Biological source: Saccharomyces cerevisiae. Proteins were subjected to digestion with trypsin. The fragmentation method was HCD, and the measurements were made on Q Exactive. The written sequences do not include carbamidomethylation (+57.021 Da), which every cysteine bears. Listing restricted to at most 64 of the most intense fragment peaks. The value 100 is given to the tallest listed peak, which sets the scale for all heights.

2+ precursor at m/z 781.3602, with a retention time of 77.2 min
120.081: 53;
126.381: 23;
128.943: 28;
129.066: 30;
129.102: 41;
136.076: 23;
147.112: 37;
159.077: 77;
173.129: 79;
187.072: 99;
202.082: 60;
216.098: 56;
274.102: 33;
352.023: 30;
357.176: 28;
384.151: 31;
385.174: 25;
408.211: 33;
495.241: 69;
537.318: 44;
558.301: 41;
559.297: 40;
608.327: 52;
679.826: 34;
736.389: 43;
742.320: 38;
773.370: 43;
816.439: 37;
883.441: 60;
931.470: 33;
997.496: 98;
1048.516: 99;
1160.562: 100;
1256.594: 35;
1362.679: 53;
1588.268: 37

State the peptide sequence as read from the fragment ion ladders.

A neutral mass of 1560.706 Da follows from the precursor at m/z 781.3602 with charge 2+.

y ladder, read from the C-terminal end, beginning with water plus a proton (19.018):
y1 147.112: +128.094 = K
y? 408.211: +261.099 = a gap, perhaps F + N
y? 495.241: +87.030 = S
y? 608.327: +113.086 = L/I
y? 736.389: +128.062 = Q
y? 883.441: +147.052 = F
y? 997.496: +114.055 = N
y? 1160.562: +163.066 = Y
MH+ exceeds the last y ion by 401.15, corresponding to an unread stretch

The b-ion series, read from the N-terminus, with a start of 1.007 (one proton):
b? 187.072: +186.065 = a gap, perhaps W, or A + D, or E + G
b? 274.102: +87.030 = S

Between the cleavages of b 274.102 and y 1160.562, by the precursor mass: 128.06 = Q

Reading, N- to C-terminus: [186.065 Da]SQYNFQLS[261.099 Da]K (unresolved stretches are given as masses). L = Leu or Ile.

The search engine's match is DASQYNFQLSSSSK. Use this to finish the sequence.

186.065 = DA (calculated 186.064)
261.099 = SSS (calculated 261.096)
Whole peptide: calculated 1560.706 Da, measured 1560.706.

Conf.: 0.99
Peak identities:
147.11: y1
408.21: y4
495.24: y5
608.33: y6
736.39: y7
883.44: y8
997.50: y9
1160.56: y10
187.07: b2
274.10: b3
129.10: y1-H2O
679.83: y12-NH3++
384.15: b4-H2O
159.08: a2
216.10: int. SQ
120.08: immonium F
136.08: immonium Y